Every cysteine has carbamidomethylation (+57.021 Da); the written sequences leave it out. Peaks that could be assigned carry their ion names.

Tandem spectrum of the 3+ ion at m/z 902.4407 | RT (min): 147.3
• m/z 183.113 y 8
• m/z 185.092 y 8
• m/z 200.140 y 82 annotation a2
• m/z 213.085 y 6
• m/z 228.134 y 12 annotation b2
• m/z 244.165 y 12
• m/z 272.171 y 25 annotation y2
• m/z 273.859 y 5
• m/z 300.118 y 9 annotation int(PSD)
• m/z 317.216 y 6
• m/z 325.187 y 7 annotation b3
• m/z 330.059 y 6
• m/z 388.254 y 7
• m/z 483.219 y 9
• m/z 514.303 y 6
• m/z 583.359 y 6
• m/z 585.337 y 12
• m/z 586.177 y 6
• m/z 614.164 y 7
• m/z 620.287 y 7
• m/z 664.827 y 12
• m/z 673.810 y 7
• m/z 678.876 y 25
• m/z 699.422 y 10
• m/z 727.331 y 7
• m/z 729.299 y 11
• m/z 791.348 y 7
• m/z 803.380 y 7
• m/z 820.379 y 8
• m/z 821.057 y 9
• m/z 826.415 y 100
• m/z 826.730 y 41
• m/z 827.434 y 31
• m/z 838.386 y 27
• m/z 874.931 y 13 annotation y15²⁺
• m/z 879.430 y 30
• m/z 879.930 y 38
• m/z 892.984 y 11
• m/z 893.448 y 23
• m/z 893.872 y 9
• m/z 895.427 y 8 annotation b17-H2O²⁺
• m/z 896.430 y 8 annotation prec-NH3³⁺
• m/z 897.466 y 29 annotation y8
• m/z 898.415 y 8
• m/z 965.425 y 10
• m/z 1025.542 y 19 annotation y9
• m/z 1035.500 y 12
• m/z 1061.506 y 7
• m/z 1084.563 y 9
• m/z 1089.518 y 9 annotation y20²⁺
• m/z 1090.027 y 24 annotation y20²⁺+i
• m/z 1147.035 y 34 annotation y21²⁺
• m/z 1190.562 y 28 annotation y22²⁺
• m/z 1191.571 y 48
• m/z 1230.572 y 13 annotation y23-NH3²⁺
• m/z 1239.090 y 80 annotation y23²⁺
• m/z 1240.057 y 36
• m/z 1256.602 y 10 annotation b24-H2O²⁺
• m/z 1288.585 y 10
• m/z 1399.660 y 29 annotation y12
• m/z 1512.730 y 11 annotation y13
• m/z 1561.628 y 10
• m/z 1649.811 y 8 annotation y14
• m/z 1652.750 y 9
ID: NLPSDGSAVDVHINMEQAPIQSEPR picked at isotope +1
ID confidence: fairly confident, 90%
Other contenders: -
Chemical formula: C113H182N34O41S
Intensity explained: 40%
Bond coverage: 11 of 24
Protein match: Large proline-rich protein BAG6 (BAG6, P46379)
Protein positions: 139-163
Taxon: Homo sapiens
Order taken from the database: N1-L2, G6-D10, N14-E16, A18-E23, P24-R25

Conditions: The sample was sourced from Homo sapiens. The sample: material: cell lysate tryptic digest; method: 1D RP UHPLC-MS/MS, 360 min gradient. Precursor fragmentation: HCD.